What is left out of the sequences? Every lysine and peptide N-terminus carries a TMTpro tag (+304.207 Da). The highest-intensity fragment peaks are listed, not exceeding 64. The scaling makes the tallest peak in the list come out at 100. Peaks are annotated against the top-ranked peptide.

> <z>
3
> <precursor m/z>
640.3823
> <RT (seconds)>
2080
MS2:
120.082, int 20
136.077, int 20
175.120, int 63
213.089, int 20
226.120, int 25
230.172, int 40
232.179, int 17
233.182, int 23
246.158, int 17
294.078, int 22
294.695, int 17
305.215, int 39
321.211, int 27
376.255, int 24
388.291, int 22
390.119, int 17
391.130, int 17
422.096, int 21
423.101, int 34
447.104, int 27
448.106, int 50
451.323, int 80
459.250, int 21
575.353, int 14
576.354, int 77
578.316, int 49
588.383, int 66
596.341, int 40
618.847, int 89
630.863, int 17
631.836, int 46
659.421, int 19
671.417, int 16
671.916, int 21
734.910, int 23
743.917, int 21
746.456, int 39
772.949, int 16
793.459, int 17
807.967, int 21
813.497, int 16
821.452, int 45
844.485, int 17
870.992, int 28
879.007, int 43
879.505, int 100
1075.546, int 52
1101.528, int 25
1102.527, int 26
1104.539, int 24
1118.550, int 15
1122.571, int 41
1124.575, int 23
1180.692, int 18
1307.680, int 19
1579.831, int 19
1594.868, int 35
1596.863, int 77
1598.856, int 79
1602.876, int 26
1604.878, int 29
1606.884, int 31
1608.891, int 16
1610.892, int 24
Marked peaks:
451.323 → y1+
588.383 → y2+
578.316 → b3+
746.456 → y4+
305.215 → whole tag
376.255 → b1+
734.910 → b8++
671.916 → y6++ isotope
136.077 → Y immonium
659.421 → y3+
294.695 → y2++
630.863 → b6++
671.417 → y6++
Peptide call: ASDYKSAHK [0.99]
Mods: only the fixed ones
Chemical formula: C67[13C]21H142N16[15N]6O24
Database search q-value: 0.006
Neutral mass: 1918.125 Da
Residues whose order the peaks leave open: S2-D3, Y4-K5

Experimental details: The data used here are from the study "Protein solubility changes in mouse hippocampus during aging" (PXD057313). The sample was prepared from Mus musculus. Recorded for this sample: run type: fraction series; material: hippocampus; fraction: 9. Proteolysis: trypsin. Instrument = Orbitrap Exploris 480; fragmentation = HCD.